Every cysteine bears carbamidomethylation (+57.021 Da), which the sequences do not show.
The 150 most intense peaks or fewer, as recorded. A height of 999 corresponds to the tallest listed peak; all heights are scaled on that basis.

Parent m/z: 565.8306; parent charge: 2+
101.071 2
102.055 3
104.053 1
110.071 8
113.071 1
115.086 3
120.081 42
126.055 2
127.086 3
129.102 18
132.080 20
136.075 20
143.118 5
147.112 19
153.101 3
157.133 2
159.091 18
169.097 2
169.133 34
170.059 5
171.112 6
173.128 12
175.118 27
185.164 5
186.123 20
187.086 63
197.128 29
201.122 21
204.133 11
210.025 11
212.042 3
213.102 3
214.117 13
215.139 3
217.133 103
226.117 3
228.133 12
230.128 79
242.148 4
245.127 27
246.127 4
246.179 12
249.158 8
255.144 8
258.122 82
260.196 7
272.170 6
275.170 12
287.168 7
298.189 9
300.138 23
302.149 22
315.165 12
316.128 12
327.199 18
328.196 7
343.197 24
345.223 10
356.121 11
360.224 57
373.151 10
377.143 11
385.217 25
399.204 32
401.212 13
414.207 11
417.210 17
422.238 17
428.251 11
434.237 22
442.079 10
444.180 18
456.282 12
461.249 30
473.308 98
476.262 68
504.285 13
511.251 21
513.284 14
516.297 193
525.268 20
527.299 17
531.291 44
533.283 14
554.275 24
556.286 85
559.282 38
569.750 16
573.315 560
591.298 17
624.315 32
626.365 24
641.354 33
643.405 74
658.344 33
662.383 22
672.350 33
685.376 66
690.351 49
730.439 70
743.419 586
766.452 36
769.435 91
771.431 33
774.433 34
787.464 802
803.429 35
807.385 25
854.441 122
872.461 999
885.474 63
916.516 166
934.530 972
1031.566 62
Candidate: VPFGSGILNVK (confidence 99%)
PTMs: none; Backbone bonds with an ion: 9 of 10; Protein: CRAL-TRIO domain-containing protein (PPAR00522_LOCUS21386, A0A7S0VKZ0); Location: 380-390; Neutral mass: 1129.647 Da; Order taken from the database: G6-I7
Fragment matches: 120.08 (Imm-F); 129.10 (y1-H2O); 143.12 (internal GI-CO); 147.11 (y1); 169.13 (a2); 171.11 (internal GI); 186.12 (internal NV-CO); 197.13 (b2); 214.12 (internal NV); 217.13 (internal PF-CO); 228.13 (internal LN); 245.13 (internal PF); 246.13 (internal PF 13C); 246.18 (y2); 302.15 (internal PFG); 315.17 (internal GSGI); 327.20 (internal LNV); 343.20 (y3-NH3); 360.22 (y3); 401.21 (b4); 456.28 (y4-NH3); 473.31 (y4); 516.30 (y10++); 559.28 (internal PFGSGI); 643.41 (y6); 658.34 (b7); 730.44 (y7); 771.43 (b8); 787.46 (y8); 885.47 (b9); 916.52 (y9-H2O); 934.53 (y9); 1031.57 (y10)
Likely also present: AWEGLPMAVR/2 at m/z 565.29, with 175.12 (y1); 258.12 (b2); 345.22 (y3); 476.26 (y4); 573.32 (y5); 743.42 (y7); 872.46 (y8)

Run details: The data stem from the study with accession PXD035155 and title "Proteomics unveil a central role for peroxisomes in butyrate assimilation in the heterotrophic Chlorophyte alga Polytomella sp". Organism: Polytomella sp. SAG 198.80. Sample details: strain: SAG 198.80; material: cells; medium: HBP medium with butyrate (1 gC/L); time: exponential growth phase. Proteolysis was carried out with trypsin. The spectra were recorded on Q Exactive HF.